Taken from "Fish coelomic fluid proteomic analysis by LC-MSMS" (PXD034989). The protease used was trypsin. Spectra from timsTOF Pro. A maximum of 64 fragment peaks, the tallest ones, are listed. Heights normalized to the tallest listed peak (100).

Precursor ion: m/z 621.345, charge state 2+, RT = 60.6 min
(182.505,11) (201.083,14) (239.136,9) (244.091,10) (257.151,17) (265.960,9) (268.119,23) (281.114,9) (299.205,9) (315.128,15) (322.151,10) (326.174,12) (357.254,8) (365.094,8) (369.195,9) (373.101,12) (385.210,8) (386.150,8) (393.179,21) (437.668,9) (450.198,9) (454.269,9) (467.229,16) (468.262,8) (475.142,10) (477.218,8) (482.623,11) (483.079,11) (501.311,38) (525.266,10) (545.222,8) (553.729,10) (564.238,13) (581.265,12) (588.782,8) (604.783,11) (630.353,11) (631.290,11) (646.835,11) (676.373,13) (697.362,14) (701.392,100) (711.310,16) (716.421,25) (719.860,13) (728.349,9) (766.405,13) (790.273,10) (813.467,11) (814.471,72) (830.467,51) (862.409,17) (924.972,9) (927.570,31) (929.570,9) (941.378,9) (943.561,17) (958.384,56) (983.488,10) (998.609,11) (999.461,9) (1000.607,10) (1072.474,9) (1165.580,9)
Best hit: ENALIAEINVR
Estimated confidence: 0.99
Competing matches: n/a
Mods: none | Chemical formula: C53H92N16O18 | Share of listed intensity explained: 29% | Backbone bonds with an ion: 6 of 10 | Protein: Uncharacterized protein LOC113039294 (LOC113039294, A0A6P6J3M3) | Location: 59-69 | Neutral mass: 1240.675 Da | Residues the ladder does not order: E1-N2, I8-R11
Assigned peaks:
- b2+, 244.091
- b3+, 315.128
- y4+, 501.311
- y5+, 630.353
- y6+, 701.392
- y7+, 814.471
- y8+, 927.570
- y9+, 998.609